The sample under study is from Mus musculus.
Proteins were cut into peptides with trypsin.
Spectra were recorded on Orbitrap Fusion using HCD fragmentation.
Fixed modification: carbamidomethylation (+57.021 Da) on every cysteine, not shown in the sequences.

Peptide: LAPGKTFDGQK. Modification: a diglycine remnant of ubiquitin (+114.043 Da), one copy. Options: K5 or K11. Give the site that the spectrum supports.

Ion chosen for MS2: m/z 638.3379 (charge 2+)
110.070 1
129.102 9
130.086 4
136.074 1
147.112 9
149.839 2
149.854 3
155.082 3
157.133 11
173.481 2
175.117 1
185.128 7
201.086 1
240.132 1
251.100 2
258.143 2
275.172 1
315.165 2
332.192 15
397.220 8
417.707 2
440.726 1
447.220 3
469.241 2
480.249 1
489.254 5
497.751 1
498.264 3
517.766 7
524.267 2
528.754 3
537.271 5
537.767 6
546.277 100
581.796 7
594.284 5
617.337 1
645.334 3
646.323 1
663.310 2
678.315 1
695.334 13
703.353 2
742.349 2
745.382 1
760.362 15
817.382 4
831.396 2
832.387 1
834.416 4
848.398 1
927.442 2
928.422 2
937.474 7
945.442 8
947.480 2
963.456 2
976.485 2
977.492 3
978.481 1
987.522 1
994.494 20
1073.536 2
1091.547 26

The fragment evidence, y1 at 147.112, y3 at 332.192 and y6 at 695.334, agrees with K5 but not with K11. The peptide is LAPGK[GG]TFDGQK; the site is K5.

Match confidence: 99%
Peak assignments: [(129.102, "y1-H2O"), (130.086, "y1-NH3"), (147.112, "y1"), (155.082, "int(PG)"), (157.133, "a2"), (185.128, "b2"), (258.143, "y2-NH3"), (275.172, "y2"), (315.165, "y3-NH3"), (332.192, "y3"), (397.220, "int(PGK[GG])"), (447.220, "y4"), (469.241, "y7²⁺"), (497.751, "y8²⁺"), (498.264, "int(PGK[GG]T)"), (537.271, "y9-H2O²⁺"), (537.767, "y9-NH3²⁺"), (546.277, "y9²⁺"), (581.796, "y10²⁺"), (594.284, "y5"), (645.334, "int(PGK[GG]TF)"), (678.315, "y6-NH3"), (695.334, "y6"), (760.362, "int(PGK[GG]TFD)"), (937.474, "y7"), (976.485, "y8-H2O"), (994.494, "y8"), (1073.536, "y9-H2O"), (1091.547, "y9")]